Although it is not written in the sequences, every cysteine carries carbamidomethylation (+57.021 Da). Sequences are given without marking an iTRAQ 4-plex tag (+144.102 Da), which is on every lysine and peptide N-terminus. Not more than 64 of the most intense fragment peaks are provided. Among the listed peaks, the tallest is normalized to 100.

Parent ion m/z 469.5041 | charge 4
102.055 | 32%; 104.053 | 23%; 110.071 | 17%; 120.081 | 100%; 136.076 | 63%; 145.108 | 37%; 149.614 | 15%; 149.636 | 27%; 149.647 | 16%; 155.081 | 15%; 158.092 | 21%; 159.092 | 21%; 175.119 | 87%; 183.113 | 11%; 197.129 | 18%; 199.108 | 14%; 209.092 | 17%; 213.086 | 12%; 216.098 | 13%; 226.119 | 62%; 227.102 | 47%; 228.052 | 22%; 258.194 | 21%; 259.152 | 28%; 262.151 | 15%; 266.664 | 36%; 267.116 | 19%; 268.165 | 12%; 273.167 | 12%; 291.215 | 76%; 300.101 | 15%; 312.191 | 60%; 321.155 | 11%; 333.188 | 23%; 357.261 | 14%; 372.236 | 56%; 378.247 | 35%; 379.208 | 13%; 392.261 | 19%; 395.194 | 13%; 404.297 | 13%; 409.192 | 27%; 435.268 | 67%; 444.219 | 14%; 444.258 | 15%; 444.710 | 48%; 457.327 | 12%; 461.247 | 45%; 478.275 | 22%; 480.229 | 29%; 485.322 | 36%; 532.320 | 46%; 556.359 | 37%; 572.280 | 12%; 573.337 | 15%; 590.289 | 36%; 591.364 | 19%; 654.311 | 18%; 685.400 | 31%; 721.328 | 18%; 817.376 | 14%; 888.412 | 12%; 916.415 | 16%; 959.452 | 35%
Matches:
1) HN[+0.9840]AWYAALALSPGSK, 0.95
Formula: C81[13C]6H131N21[15N]2O23
Precursor mass error: -3.0 ppm
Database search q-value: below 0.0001
Order not fixed by the main ion series: H1-W4, L8-S11
Peak identities: 110.071 Imm-H | 136.076 Imm-Y | 145.108 tag ion | 159.092 Imm-W | 266.664 y4 2+ | 291.215 y1 | 378.247 y2 | 409.192 b5 2+ | 435.268 y3 | 444.710 b6 2+ | 480.229 b7 2+ | 532.320 y4 | 654.311 b4 | 817.376 b5 | 888.412 b6 | 959.452 b7

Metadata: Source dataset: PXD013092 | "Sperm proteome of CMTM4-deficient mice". The origin of the sample is Mus musculus. Conditions of this sample: material: sperm; itraq mix: Cmtm4 knockout and wild type. The proteins were cleaved with trypsin. The spectra were recorded on Q Exactive.